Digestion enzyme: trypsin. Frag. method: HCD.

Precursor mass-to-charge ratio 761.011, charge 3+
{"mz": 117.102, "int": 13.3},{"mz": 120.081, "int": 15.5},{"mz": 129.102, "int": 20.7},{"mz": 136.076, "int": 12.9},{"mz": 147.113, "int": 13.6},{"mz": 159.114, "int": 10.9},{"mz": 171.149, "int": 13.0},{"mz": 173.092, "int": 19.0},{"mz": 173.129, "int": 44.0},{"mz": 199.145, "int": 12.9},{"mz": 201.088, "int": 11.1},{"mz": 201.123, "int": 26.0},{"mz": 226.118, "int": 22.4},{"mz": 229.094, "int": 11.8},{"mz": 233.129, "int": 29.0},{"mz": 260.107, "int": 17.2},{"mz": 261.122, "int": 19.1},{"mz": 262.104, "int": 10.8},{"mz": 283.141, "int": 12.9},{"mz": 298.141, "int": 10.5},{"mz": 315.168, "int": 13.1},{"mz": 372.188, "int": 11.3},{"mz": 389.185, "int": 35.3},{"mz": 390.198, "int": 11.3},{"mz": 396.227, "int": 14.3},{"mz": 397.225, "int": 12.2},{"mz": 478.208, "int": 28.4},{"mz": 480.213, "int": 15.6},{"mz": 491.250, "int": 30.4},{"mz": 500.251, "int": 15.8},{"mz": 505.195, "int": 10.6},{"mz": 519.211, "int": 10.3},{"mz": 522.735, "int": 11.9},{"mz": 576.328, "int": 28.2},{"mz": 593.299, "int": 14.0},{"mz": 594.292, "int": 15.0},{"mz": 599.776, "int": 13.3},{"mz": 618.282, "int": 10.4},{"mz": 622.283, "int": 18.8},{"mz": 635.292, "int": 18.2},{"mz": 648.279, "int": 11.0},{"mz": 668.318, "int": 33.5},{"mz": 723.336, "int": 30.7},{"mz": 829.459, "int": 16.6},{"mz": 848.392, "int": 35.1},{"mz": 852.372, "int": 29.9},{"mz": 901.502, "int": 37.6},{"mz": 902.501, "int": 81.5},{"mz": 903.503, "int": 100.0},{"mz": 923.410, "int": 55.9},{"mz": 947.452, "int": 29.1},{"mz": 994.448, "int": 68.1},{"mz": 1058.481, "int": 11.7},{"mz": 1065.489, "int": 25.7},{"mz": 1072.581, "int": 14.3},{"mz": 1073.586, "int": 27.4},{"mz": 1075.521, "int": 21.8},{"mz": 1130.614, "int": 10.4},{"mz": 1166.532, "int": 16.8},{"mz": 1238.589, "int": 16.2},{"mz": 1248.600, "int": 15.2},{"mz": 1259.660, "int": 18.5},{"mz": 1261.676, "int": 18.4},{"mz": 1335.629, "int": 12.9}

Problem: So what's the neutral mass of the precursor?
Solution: From (m/z − 1.00728) × 3 we get 2280.011 Da.

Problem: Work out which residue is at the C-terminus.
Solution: Lysine, symbol K.

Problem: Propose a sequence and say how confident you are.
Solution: {"SINNAEADSAAATAAAETMTQDK": "almost certain, 99%"}

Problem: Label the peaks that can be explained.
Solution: y1-H2O (129.102), y1 (147.113), a2 (173.129), b2 (201.123), b3-NH3 (298.141), b3 (315.168), y3-H2O (372.188), y3 (390.198), y4 (491.250), b5 (500.251), y5 (622.283), y6 (723.336), y7 (852.372), y8 (923.410), y9 (994.448), y10 (1065.489), y11 (1166.532)

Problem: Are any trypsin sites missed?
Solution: Missed sites: 0.

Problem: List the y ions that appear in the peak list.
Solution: y1, y3, y4, y5, y6, y7, y8, y9, y10 and y11.